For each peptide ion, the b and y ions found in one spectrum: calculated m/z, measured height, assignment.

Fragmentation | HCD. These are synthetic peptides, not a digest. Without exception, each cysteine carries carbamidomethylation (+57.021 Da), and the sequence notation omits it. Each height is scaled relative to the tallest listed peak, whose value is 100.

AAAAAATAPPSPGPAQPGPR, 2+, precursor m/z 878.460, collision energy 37
```text
mass=143.081;height=5.0 b2
mass=214.119;height=15.0 b3
mass=285.156;height=20.0 b4
mass=356.193;height=18.0 b5
mass=426.246;height=11.0 y4
mass=427.230;height=7.0 b6
mass=482.254;height=2.0 y10++
mass=528.278;height=5.0 b7
mass=530.780;height=2.0 y11++
mass=554.305;height=2.0 y5
mass=579.307;height=23.0 y12++
mass=722.394;height=3.0 y7
mass=779.416;height=3.0 y8
mass=876.469;height=14.0 y9
mass=963.501;height=7.0 y10
mass=1060.553;height=13.0 y11
mass=1157.606;height=100.0 y12
mass=1228.643;height=11.0 y13
mass=1329.691;height=8.0 y14
mass=1330.675;height=4.0 b16
mass=1400.728;height=4.0 y15
mass=1471.765;height=1.0 y16
```

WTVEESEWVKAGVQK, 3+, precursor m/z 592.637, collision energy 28
```text
mass=147.113;height=10.0 y1
mass=275.171;height=6.0 y2
mass=288.134;height=20.0 b2
mass=315.700;height=1.0 y6++
mass=365.235;height=2.0 y7++
mass=431.261;height=7.0 y4
mass=458.274;height=9.0 y8++
mass=502.298;height=12.0 y5
mass=522.795;height=4.0 y9++
mass=566.311;height=25.0 y10++
mass=630.393;height=21.0 y6
mass=630.833;height=28.0 y11++
mass=645.288;height=1.0 b5
mass=695.354;height=61.0 y12++
mass=729.462;height=15.0 y7
mass=744.888;height=100.0 y13++
mass=795.412;height=60.0 y14++
mass=915.541;height=11.0 y8
mass=1044.584;height=2.0 y9
mass=1131.616;height=5.0 y10
mass=1260.658;height=4.0 y11
```

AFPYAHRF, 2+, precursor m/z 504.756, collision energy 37
```text
mass=166.086;height=55.0 y1
mass=219.113;height=6.0 b2
mass=347.177;height=7.0 y5++
mass=395.703;height=36.0 y6++
mass=459.246;height=20.0 y3
mass=530.283;height=95.0 y4
mass=693.347;height=100.0 y5
mass=790.399;height=100.0 y6
```

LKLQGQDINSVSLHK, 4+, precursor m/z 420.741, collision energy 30
```text
mass=147.113;height=14.0 y1
mass=242.186;height=23.0 b2
mass=242.648;height=5.0 y4++
mass=270.679;height=1.0 b5++
mass=284.172;height=49.0 y2
mass=292.182;height=2.0 y5++
mass=335.698;height=4.0 y6++
mass=338.186;height=25.0 y9+++
mass=355.270;height=6.0 b3
mass=392.222;height=13.0 b7++
mass=392.719;height=14.0 y7++
mass=397.256;height=11.0 y3
mass=449.261;height=6.0 y8++
mass=483.329;height=6.0 b4
mass=484.288;height=100.0 y4
mass=505.785;height=3.0 b9++
mass=506.775;height=5.0 y9++
mass=511.951;height=1.0 b14+++
mass=540.350;height=3.0 b5
mass=549.301;height=2.0 b10++
mass=583.356;height=22.0 y5
mass=767.423;height=18.0 b14++
mass=783.436;height=33.0 b7
mass=784.431;height=47.0 y7
mass=896.520;height=7.0 b8
mass=897.515;height=10.0 y8
mass=1010.563;height=3.0 b9
mass=1012.542;height=3.0 y9
```

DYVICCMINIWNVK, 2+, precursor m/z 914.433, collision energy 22
```text
mass=147.113;height=21.0 y1
mass=246.181;height=16.0 y2
mass=279.098;height=44.0 b2
mass=360.224;height=57.0 y3
mass=378.166;height=100.0 b3
mass=491.250;height=40.0 b4
mass=546.303;height=78.0 y4
mass=651.281;height=16.0 b5
mass=659.388;height=17.0 y5
mass=669.312;height=30.0 y10++
mass=725.854;height=53.0 y11++
mass=773.430;height=60.0 y6
mass=775.388;height=25.0 y12++
mass=811.311;height=11.0 b6
mass=856.920;height=1.0 y13++
mass=886.515;height=28.0 y7
mass=942.352;height=18.0 b7
mass=1017.555;height=20.0 y8
mass=1055.436;height=27.0 b8
mass=1169.479;height=9.0 b9
mass=1177.586;height=43.0 y9
mass=1282.563;height=42.0 b10
mass=1337.616;height=76.0 y10
mass=1450.700;height=35.0 y11
mass=1468.642;height=11.0 b11
mass=1582.685;height=3.0 b12
mass=1681.754;height=5.0 b13
```

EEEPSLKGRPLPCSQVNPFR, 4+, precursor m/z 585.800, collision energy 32
```text
mass=175.119;height=24.0 y1
mass=210.124;height=19.0 y3++
mass=259.092;height=10.0 b2
mass=267.145;height=5.0 y4++
mass=322.187;height=7.0 y2
mass=419.240;height=100.0 y3
mass=490.926;height=7.0 y12+++
mass=533.283;height=97.0 y4
mass=619.337;height=8.0 y16+++
mass=632.352;height=52.0 y5
mass=651.688;height=21.0 y17+++
mass=657.835;height=3.0 y11++
mass=667.359;height=11.0 b12++
mass=694.702;height=7.0 y18+++
mass=737.716;height=4.0 y19+++
mass=747.375;height=6.0 b13++
mass=760.410;height=11.0 y6
mass=764.396;height=12.0 y13++
mass=790.891;height=22.0 b14++
mass=828.444;height=10.0 y14++
mass=847.442;height=13.0 y7
mass=854.920;height=6.0 b15++
mass=884.986;height=5.0 y15++
mass=904.454;height=5.0 b16++
```

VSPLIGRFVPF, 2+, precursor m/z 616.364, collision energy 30
```text
mass=187.108;height=14.0 b2
mass=263.139;height=100.0 y2
mass=397.245;height=3.0 b4
mass=435.763;height=2.0 b8++
mass=510.329;height=1.0 b5
mass=523.313;height=33.0 y9++
mass=665.377;height=2.0 y5
mass=722.398;height=21.0 y6
mass=835.482;height=32.0 y7
mass=870.520;height=12.0 b8
mass=948.567;height=11.0 y8
mass=969.588;height=42.0 b9
mass=1045.619;height=15.0 y9
mass=1132.651;height=2.0 y10
```

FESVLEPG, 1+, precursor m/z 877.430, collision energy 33
```text
mass=173.092;height=78.5 y2
mass=277.118;height=100.0 b2
mass=364.150;height=87.1 b3
mass=463.219;height=22.6 b4
mass=576.303;height=12.9 b5
mass=705.345;height=9.7 b6
```

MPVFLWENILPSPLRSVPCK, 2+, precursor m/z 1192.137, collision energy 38
```text
mass=147.113;height=5.0 y1
mass=229.101;height=11.0 b2
mass=307.143;height=19.0 y2
mass=328.169;height=71.0 b3
mass=404.196;height=47.0 y3
mass=475.237;height=34.0 b4
mass=588.321;height=18.0 b5
mass=746.398;height=8.0 y6
mass=774.401;height=10.0 b6
mass=903.443;height=3.0 b7
mass=956.535;height=14.0 y8
mass=1017.486;height=10.0 b8
mass=1043.567;height=4.0 y9
mass=1140.619;height=100.0 y10
mass=1253.703;height=46.0 y11
mass=1366.787;height=12.0 y12
mass=1480.830;height=16.0 y13
mass=1609.873;height=11.0 y14
mass=1795.952;height=9.0 y15
```

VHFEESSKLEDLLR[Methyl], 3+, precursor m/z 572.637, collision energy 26
```text
mass=189.135;height=2.0 y1
mass=237.135;height=29.0 b2
mass=384.203;height=6.0 b3
mass=386.732;height=2.0 y6++
mass=415.303;height=4.0 y3
mass=450.779;height=2.0 y7++
mass=494.295;height=1.0 y8++
mass=513.246;height=1.0 b4
mass=529.269;height=3.0 b9++
mass=530.330;height=6.0 y4
mass=537.811;height=5.0 y9++
mass=593.791;height=2.0 b10++
mass=602.333;height=5.0 y10++
mass=642.288;height=2.0 b5
mass=651.304;height=3.0 b11++
mass=659.372;height=12.0 y5
mass=666.854;height=14.0 y11++
mass=729.320;height=2.0 b6
mass=740.388;height=100.0 y12++
mass=772.456;height=12.0 y6
mass=808.918;height=4.0 y13++
mass=816.352;height=2.0 b7
mass=944.447;height=3.0 b8
```